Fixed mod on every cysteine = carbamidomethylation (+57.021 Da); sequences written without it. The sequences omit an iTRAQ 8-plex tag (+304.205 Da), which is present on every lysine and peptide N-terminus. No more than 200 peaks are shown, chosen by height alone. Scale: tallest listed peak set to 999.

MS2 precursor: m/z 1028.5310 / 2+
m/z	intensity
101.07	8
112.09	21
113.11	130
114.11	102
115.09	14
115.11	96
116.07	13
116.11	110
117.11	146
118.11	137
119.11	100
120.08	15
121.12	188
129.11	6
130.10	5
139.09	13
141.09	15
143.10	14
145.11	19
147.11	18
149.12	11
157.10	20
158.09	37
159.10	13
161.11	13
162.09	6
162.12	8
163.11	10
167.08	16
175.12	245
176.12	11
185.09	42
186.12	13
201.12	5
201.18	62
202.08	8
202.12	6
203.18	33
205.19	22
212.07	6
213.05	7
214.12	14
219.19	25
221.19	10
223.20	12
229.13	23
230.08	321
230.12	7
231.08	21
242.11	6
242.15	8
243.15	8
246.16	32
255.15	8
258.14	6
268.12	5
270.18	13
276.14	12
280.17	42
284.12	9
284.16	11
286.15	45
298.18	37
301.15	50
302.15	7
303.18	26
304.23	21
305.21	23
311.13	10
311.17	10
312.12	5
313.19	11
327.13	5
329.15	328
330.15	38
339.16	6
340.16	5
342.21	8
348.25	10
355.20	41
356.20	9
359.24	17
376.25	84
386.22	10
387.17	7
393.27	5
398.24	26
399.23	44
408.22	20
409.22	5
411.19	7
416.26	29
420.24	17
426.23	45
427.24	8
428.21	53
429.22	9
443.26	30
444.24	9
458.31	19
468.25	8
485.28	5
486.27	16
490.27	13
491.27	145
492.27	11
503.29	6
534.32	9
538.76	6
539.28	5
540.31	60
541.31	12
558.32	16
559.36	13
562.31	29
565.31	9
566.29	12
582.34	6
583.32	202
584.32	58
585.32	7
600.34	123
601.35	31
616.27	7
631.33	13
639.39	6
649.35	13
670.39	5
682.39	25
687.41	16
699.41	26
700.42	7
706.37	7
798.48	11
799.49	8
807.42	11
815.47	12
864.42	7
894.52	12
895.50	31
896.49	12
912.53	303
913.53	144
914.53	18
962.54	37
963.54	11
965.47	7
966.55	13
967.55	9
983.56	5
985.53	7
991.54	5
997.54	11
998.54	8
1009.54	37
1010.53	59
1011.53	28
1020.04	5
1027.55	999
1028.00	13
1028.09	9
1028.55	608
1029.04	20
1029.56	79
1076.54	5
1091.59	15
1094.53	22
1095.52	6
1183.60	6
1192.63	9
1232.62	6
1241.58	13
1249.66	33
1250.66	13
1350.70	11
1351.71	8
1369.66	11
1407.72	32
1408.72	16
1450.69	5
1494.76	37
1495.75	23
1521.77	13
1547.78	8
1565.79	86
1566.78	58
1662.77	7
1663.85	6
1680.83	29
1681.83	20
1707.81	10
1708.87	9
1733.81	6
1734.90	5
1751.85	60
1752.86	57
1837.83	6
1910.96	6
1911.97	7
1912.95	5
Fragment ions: 175.12 y1 +R; 246.16 y2 +A; 359.24 y3 +I; 458.31 y4 +V; 559.36 y5 +T; 687.41 y6 +Q; 815.47 y7 +Q; 962.54 y8 +F; 1091.59 y9 +E; 1192.63 y10 +T; 1249.66 y11 +G; 1350.70 y12 +T; 1407.72 y13 +G; 1494.76 y14 +S; 1565.79 y15 +A; 1680.83 y16 +D; 376.25 b1 +A; 491.27 b2 +D; 562.31 b3 +A; 649.35 b4 +S; 706.37 b5 +G; 807.42 b6 +T; 864.42 b7 +G; 965.47 b8 +T; 1094.53 b9 +E; 1241.58 b10 +F; 1369.66 b11 +Q; 158.09 y1-NH3; 229.13 y2-NH3; 342.21 y3-NH3; 670.39 y6-NH3; 1232.62 y11-NH3; 1547.78 y15-H2O; 631.33 b4-H2O; 348.25 a1; 534.32 a3; 1020.04 prec-NH3++; 101.07 imm. Q; 112.09 imm. R-NH3; 129.11 imm. R; 113.11 reporter; 114.11 reporter; 115.11 reporter; 116.11 reporter; 117.11 reporter; 118.11 reporter; 119.11 reporter; 121.12 reporter; 176.12 y1 iso1; 492.27 b2 iso1; 963.54 y8 iso1; 1095.52 b9 iso1; 1250.66 y11 iso1; 1351.71 y12 iso1; 1408.72 y13 iso1; 1495.75 y14 iso1; 1566.78 y15 iso1; 1681.83 y16 iso1
Candidate sequences: {"ADASGTGTEFQQTVIAR": "99%"}
PTMs: only the fixed ones
Chemical formula: C80[13C]7H142N25[15N]O31
Theoretical neutral mass: 2055.0540 Da
Matched intensity: 31%
Bond coverage: 16 of 16
Protein: Flavodoxin-like domain-containing protein (PTTT1_LOCUS17016, A0A8J9X2Y4)
Position in protein: 154-170
Measured neutral mass: 2055.047 Da

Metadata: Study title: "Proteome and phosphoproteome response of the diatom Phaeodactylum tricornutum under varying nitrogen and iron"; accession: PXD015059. Source species: Phaeodactylum tricornutum. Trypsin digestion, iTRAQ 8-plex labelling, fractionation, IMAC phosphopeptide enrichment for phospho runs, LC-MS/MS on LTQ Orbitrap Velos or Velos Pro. Experimental condition: material: cells. Proteins were cut into peptides with trypsin. Run on LTQ Orbitrap Velos.